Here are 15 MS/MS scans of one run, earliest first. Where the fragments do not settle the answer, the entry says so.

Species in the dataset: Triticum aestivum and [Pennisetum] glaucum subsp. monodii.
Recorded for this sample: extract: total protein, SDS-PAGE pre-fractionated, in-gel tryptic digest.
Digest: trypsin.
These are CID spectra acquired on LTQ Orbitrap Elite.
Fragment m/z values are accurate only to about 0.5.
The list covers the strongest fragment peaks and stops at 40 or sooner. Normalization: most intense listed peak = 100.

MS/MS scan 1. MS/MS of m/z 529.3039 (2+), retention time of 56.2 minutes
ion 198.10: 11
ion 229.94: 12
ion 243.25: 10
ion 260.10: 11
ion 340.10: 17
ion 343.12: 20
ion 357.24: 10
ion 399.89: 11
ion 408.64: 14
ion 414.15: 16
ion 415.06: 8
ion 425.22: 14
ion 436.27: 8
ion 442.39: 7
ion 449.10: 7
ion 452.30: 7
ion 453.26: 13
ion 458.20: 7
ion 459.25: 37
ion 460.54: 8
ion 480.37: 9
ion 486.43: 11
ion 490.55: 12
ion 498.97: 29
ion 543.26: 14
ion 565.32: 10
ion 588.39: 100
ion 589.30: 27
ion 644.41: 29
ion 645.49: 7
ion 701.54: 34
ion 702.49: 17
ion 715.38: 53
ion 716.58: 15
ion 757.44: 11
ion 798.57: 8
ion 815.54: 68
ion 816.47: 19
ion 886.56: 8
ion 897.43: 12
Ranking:
- K[+43.0058]ANIEAQLK (prob. 90%)
Ion assignments: b2 243.25, y2 260.10, b3-NH3 340.10, b3 357.24, b4-H2O 452.30, b4-NH3 453.26, y4 459.25, y5 588.39, y5 isotope 589.30, y6 701.54, y6 isotope 702.49, y7 815.54, y7 isotope 816.47, y8 886.56

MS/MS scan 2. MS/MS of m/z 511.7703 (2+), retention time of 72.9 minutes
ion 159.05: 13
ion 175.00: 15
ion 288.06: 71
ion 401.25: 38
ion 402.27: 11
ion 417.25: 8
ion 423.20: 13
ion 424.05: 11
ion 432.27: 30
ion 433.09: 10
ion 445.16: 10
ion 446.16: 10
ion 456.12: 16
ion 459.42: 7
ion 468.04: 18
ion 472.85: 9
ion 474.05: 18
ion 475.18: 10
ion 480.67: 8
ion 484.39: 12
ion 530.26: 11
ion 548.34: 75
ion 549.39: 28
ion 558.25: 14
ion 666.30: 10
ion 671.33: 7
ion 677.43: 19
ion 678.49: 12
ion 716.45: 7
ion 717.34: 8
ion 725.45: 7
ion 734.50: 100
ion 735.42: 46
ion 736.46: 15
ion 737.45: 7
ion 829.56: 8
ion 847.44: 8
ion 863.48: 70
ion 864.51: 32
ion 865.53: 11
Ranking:
- SAEGEFLLR with an M+1 precursor (prob. 99%)
Ion assignments: b2 159.05, y1 175.00, b3 or y2 288.06, y3 401.25, y3 isotope 402.27, y7^2+ 432.27, a5 446.16, b5-H2O 456.12, y8^2+ 468.04, b5 474.05, y4 548.34, y4 isotope 549.39, y5 677.43, y6 734.50, y6 isotope 735.42, b8 847.44, y7 863.48, y7 isotope 864.51

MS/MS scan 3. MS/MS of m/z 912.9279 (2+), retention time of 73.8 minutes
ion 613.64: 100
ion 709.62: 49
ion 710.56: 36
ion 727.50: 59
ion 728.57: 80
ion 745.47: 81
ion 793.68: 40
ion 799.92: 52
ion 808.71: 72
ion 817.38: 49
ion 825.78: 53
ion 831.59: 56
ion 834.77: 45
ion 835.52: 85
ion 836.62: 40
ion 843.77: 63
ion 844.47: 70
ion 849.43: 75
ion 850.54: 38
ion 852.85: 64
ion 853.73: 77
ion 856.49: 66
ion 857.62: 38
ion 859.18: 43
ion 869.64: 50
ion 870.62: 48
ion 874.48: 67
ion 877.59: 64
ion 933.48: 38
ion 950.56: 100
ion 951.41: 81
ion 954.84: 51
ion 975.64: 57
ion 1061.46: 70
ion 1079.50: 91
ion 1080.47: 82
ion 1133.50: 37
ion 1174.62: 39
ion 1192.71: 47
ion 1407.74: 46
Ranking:
- TTLTSQIETGTEDQQAT with an M+1 precursor (prob. 90%)
Ion assignments: b7-H2O 727.50, b7 745.47, y8 849.43, y8 isotope 850.54, b8-H2O 856.49, b8-H2O isotope 857.62, b8 874.48, y9 950.56, b9 975.64, y10 1079.50, y11 1192.71, y13 1407.74

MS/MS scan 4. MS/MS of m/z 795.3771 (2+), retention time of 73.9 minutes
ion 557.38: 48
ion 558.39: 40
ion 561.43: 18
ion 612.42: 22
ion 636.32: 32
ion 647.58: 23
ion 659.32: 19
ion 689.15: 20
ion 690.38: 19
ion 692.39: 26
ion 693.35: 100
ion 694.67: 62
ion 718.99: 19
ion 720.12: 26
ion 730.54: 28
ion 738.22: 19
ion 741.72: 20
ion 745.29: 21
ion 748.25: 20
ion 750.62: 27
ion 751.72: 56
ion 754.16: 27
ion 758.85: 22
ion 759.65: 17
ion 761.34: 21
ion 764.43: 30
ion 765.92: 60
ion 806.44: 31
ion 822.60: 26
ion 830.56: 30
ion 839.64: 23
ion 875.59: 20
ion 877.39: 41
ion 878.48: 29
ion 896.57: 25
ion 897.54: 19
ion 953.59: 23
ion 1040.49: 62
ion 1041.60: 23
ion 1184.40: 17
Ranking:
- GYTQVYAIGGDGTMR with an M+1 precursor (prob. 90%)
Ion assignments: y6 636.32, y7 693.35, y8 806.44, y9 877.39, b8 896.57, b9 953.59, y10 1040.49, y10 isotope 1041.60

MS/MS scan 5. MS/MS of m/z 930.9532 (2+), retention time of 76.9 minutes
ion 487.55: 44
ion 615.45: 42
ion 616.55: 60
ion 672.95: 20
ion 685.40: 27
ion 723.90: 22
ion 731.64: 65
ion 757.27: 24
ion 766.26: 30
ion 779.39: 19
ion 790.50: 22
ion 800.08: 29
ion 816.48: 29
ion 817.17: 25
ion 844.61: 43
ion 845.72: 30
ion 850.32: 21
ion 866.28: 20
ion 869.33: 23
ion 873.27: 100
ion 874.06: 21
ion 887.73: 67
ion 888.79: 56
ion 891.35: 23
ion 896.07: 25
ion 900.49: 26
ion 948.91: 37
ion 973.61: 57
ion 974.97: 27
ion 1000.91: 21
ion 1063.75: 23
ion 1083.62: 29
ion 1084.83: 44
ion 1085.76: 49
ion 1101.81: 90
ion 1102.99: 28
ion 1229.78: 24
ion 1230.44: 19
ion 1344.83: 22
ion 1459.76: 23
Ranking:
- DITADDKQELDEALQR with an M+1 precursor (prob. 99%)
Ion assignments: y4 487.55, y10^2+ 615.45, y5 616.55, y6 731.64, y13-H2O^2+ 757.27, y13^2+ 766.26, y7 844.61, y7 isotope 845.72, y15^2+ 873.27, b8 887.73, y8 973.61, y9 1101.81, y9 isotope 1102.99, y10 1229.78, y11 1344.83

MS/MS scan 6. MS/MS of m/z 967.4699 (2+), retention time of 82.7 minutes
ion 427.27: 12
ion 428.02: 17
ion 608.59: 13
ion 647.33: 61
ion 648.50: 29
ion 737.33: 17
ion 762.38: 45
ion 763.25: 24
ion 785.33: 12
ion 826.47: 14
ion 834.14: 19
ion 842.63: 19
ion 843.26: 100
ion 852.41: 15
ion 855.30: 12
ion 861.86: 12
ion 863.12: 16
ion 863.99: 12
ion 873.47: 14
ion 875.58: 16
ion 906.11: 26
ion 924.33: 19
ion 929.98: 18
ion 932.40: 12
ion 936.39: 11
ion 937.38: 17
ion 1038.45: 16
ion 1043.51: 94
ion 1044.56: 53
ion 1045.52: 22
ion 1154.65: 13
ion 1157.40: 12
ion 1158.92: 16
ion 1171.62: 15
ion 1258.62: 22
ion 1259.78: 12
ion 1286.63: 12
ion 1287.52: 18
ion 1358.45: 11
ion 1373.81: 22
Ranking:
- FTPDVDTNPAIDPNFAAK with an M+1 precursor (prob. 99%)
Ion assignments: y6 647.33, y6 isotope 648.50, y14^2+ 737.33, y7 762.38, y7 isotope 763.25, y16^2+ 843.26, b8-NH3 873.47, y8 875.58, y10 1043.51, y10 isotope 1044.56, b11 1171.62, y12 1258.62, y12 isotope 1259.78, b12 1286.63, y13 1373.81

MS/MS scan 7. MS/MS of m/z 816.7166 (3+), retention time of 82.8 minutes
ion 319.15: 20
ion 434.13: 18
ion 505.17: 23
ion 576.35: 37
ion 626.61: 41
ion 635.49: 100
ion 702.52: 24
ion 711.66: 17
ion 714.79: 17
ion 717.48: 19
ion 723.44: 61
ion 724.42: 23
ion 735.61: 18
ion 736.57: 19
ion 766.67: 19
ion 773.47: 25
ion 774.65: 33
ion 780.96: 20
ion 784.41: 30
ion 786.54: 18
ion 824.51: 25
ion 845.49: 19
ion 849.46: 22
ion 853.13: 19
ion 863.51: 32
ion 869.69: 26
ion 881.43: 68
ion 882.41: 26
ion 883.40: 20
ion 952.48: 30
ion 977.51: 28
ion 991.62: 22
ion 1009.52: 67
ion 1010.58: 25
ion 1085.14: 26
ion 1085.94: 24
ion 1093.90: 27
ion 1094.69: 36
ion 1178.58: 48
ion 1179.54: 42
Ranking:
- LFDMDKVQGGSPYGAGTFAADGSR with an M+1 precursor (prob. 98%)
Ion assignments: y3 319.15, y4 434.13, y5 or y11^2+ 505.17, y6 576.35, y13^2+ 635.49, y7 723.44, y7 isotope 724.42, y8 824.51, b7 or y18^2+ 849.46, y9 881.43, y9 isotope 882.41, y10 952.48, b8 977.51, y11 1009.52, y11 isotope 1010.58, y22^2+ or b22^2+ 1093.90, b11 1178.58, b11 isotope 1179.54

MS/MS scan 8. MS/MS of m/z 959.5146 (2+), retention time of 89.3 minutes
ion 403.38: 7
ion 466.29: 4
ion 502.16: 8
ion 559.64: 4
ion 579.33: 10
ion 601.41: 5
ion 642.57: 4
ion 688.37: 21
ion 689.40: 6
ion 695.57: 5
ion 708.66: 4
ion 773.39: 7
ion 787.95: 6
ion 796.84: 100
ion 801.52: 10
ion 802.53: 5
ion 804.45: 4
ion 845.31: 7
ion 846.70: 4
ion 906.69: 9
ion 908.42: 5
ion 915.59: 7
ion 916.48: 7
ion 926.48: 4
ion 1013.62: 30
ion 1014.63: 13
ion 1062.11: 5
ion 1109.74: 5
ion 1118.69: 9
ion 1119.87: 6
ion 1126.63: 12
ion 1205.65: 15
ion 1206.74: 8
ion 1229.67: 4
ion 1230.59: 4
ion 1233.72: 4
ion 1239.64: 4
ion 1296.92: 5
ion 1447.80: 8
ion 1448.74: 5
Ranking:
- EVVAANQSGM[+15.9949]ILSVVDLR with an M+1 precursor (prob. 98%)
Ion assignments: y3 403.38, y5 601.41, y6 688.37, y6 isotope 689.40, y7 801.52, y7 isotope 802.53, y10 1118.69, y10 isotope 1119.87, y11 1205.65, y11 isotope 1206.74, b12 1229.67, y13 1447.80, y13 isotope 1448.74

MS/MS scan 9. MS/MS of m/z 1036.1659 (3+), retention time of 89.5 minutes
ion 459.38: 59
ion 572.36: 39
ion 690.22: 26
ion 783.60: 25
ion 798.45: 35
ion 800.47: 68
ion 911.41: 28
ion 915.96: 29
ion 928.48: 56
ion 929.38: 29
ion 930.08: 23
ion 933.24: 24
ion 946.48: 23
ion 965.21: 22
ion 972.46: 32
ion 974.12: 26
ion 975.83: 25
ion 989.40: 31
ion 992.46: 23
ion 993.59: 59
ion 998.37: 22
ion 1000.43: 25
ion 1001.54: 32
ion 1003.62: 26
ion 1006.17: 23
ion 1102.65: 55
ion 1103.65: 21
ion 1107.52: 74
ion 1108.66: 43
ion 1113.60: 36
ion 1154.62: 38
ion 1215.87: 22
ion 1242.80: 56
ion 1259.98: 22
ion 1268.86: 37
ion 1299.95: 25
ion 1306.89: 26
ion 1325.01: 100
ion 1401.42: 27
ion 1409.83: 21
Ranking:
- EIETYHNLLEGGQEDFESSGAGK[+43.0058]IGLGGR (prob. 40%)
Ion assignments: y5 459.38, y6 572.36, y14^2+ 690.22, b14-H2O^2+ 798.45, y8 800.47, y10 928.48, y10 isotope 929.38, y19^2+ 933.24, b8 1000.43, y12 1102.65, y12 isotope 1103.65, b9 1113.60, b24^2+ 1325.01, b26^2+ 1409.83

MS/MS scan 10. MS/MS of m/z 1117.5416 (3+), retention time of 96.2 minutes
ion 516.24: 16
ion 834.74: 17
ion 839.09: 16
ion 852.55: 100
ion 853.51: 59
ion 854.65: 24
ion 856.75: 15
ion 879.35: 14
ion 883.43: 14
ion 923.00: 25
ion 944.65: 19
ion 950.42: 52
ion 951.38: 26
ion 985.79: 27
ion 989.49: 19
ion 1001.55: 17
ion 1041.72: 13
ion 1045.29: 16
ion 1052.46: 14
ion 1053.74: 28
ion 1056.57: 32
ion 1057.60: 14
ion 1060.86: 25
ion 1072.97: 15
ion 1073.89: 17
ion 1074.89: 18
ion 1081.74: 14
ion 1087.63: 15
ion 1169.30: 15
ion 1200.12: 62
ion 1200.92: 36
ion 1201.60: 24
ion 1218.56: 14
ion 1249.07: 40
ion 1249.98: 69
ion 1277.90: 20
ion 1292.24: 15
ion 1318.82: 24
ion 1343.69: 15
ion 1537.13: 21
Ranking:
- IDHVDISGLPM[+15.9949]ANPDLETDGGEGFPPAVEALR with an M+2 precursor (prob. 60%)
Ion assignments: y8 852.55, y8 isotope 853.51, y17^2+ 879.35, b9 950.42, b9 isotope 951.38, y19^2+ 985.79, y10 1056.57, y10 isotope 1057.60, y23^2+ 1200.12, b24^2+ 1249.07

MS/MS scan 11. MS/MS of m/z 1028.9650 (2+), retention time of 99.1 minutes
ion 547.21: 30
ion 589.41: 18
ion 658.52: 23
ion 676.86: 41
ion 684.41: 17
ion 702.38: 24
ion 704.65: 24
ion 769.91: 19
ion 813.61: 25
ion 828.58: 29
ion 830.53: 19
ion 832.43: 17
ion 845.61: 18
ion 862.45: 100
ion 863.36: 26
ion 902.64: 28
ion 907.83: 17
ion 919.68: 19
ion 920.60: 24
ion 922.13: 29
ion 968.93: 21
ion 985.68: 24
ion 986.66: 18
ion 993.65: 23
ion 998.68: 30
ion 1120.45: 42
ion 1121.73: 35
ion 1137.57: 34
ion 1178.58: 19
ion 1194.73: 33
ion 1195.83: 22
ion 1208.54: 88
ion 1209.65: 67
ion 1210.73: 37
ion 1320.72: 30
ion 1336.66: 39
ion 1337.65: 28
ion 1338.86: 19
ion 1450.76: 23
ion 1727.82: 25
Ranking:
- NTIDYLQAQFWENNHY with an M+1 precursor (prob. 90%)
Ion assignments: y4 547.21, b5-H2O 589.41, b6-H2O 702.38, b7-H2O 830.53, y6 862.45, y6 isotope 863.36, y8 1137.57, b10 1194.73, b10 isotope 1195.83, y9 1208.54, y9 isotope 1209.65, y10 1336.66, y10 isotope 1337.65, y13 1727.82

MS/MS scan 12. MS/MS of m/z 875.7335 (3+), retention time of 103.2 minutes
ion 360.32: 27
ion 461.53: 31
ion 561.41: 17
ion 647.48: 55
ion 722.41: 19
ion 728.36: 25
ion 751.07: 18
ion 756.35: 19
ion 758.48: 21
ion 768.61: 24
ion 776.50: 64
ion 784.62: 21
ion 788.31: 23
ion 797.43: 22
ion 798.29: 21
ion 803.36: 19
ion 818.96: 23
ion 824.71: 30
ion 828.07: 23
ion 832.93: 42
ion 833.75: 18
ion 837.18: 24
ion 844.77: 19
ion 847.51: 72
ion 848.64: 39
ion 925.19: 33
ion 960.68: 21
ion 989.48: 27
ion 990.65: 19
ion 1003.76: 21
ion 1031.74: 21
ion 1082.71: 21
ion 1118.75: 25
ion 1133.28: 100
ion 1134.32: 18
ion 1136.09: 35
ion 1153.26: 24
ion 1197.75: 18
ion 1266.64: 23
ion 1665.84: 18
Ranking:
- AVEMDTESDGTEIQSALAEWTGQR with an M+1 precursor (prob. 90%)
Ion assignments: y3 360.32, y4 461.53, y5 647.48, b7-H2O or y6-H2O 758.48, y6 or b7 776.50, b15^2+ 797.43, b16^2+ 832.93, y7 847.51, y7 isotope 848.64, b18^2+ or y17^2+ 925.19, y8 960.68, y18^2+ or b19^2+ 989.48, y9 1031.74, b20^2+ 1082.71, y10 1118.75, b21^2+ 1133.28

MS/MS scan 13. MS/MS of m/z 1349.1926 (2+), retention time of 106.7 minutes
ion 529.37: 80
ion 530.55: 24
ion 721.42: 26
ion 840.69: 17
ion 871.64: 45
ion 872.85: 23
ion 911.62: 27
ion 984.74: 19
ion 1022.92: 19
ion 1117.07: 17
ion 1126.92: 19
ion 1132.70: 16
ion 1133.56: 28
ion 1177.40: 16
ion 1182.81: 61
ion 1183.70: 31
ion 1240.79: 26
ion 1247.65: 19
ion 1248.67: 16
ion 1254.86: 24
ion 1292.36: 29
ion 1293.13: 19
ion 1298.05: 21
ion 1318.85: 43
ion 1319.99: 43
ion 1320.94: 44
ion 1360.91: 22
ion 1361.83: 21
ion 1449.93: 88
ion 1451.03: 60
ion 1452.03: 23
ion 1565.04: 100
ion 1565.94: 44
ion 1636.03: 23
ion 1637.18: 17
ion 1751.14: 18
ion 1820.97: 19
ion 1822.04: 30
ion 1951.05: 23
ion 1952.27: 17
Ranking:
- DSTTASLAEANADLPGPTLNLDQLIR with an M+1 precursor (prob. 80%)
- DSTTASLAEAN[+0.9840]ADLPGPTLNLDQLIR (prob. 10%)
Ion assignments under the best match: y4 529.37, y4 isotope 530.55, y7 871.64, y8 984.74, b12 1132.70, y10 1182.81, y10 isotope 1183.70, b13 1247.65, b13 isotope 1248.67, y12-H2O 1318.85, y12-H2O isotope 1319.99, y13 1449.93, y13 isotope 1451.03, y14 1565.04, y14 isotope 1565.94, y15 1636.03, y15 isotope 1637.18, y17 1820.97

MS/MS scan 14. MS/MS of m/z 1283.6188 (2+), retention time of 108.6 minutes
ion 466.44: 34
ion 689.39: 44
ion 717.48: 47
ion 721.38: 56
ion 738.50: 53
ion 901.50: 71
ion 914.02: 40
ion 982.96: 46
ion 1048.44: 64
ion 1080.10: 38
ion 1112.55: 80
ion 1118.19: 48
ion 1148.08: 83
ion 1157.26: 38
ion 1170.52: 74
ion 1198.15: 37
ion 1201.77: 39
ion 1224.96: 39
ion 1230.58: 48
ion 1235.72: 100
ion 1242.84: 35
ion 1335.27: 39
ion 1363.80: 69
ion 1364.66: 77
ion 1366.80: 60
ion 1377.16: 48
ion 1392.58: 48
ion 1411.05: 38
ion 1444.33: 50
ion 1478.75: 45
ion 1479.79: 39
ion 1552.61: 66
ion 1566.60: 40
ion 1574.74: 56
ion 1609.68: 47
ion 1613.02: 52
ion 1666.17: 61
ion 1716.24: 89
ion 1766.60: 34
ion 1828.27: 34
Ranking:
- LIGWGTSDAGEDYWLLANQWNR with an M+1 precursor (prob. 45%)
- FWRLSPNWIWADSADTSSRDR (prob. 20%)
Ion assignments under the best match: y5 717.48, y7 or b9 901.50, y18^2+ 1048.44, y10 1363.80, y11 1478.75, y11 isotope 1479.79

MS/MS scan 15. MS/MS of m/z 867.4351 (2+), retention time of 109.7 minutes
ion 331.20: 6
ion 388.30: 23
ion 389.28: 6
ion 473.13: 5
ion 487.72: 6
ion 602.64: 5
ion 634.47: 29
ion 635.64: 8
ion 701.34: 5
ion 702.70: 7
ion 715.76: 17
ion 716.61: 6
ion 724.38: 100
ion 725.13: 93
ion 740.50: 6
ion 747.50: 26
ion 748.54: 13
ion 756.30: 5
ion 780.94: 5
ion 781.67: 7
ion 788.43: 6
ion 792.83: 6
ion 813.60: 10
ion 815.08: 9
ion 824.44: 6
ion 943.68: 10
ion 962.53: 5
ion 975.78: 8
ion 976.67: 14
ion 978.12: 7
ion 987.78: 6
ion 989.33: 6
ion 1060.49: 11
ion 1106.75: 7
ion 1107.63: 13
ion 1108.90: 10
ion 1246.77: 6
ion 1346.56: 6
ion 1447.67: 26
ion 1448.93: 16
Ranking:
- DGIPDEMEVLFVGGVR with an M+1 precursor (prob. 99%)
Ion assignments: y3 331.20, y4 388.30, y4 isotope 389.28, y6 634.47, y6 isotope 635.64, y13^2+ 724.38, b7-H2O 740.50, y7 747.50, y7 isotope 748.54, y14^2+ 780.94, y9 975.78, y10 1106.75, b11 1246.77, y13 1447.67